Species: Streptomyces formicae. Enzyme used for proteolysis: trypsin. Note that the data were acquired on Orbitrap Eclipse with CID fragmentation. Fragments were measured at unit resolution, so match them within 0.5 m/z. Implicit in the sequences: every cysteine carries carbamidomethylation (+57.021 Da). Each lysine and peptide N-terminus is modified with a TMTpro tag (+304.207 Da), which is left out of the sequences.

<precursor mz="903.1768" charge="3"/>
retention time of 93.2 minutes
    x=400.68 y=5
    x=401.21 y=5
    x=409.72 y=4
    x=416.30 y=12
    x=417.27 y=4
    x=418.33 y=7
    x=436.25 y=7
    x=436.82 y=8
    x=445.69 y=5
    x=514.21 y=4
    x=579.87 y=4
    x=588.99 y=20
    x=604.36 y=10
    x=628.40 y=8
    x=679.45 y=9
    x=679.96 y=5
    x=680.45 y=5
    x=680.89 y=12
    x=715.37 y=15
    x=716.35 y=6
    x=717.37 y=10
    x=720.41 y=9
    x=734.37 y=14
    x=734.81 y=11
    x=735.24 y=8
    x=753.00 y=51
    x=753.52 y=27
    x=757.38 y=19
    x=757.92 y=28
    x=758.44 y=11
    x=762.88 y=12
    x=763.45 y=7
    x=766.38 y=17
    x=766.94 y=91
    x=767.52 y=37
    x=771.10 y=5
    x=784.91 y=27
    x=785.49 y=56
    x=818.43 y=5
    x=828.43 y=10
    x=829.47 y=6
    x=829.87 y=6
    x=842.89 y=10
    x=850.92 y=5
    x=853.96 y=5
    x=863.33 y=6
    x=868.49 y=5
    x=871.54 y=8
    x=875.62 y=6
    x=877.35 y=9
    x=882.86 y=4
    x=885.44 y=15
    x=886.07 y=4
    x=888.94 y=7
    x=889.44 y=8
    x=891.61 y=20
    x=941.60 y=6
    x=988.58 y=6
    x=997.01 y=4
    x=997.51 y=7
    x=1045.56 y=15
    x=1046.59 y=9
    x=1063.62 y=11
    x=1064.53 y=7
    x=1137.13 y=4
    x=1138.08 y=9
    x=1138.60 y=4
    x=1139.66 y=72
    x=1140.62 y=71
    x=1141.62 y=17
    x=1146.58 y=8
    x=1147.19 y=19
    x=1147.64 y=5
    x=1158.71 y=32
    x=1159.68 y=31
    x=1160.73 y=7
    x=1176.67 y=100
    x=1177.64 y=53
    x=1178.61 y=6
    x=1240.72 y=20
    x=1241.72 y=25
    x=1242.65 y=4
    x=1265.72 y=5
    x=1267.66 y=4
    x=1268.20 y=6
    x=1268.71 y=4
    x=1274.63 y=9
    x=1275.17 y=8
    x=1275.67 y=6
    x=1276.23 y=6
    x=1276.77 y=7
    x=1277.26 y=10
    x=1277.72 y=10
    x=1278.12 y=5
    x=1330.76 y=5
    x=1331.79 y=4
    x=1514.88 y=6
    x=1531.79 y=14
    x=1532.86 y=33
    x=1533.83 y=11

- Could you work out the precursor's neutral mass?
  2706.509 Da [(m/z − 1.00728) × 3].

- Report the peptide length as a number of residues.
  The peptide has 22 residues.

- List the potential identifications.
  LWLTASSLPGHTPTLLSPDQLR (almost certain, 99%)

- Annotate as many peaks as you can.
  m/z 416.30: y3+
m/z 417.27: y3+ iso1
m/z 418.33: b1+
m/z 588.99: b8++
m/z 604.36: b2+
m/z 628.40: y5+
m/z 715.37: y6+
m/z 716.35: y6+ iso1
m/z 717.37: b3+
m/z 734.37: b11++
m/z 757.38: y14-H2O++
m/z 766.38: y14++
m/z 784.91: b12++
m/z 818.43: b4+
m/z 828.43: y7+
m/z 829.47: y7+ iso1
m/z 871.54: b5-H2O+
m/z 889.44: b5+
m/z 941.60: y8+
m/z 1045.56: b7-H2O+
m/z 1046.59: b7-H2O+ iso1
m/z 1063.62: b7+
m/z 1064.53: b7+ iso1
m/z 1139.66: y10+
m/z 1146.58: b19++
m/z 1158.71: b8-H2O+
m/z 1176.67: b8+
m/z 1177.64: b8+ iso1
m/z 1240.72: y11+
m/z 1330.76: b10+
m/z 1331.79: b10+ iso1
m/z 1531.79: y14+

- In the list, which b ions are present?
  b1, b2, b3, b4, b5, b7, b8, b10, b11, b12 and b19.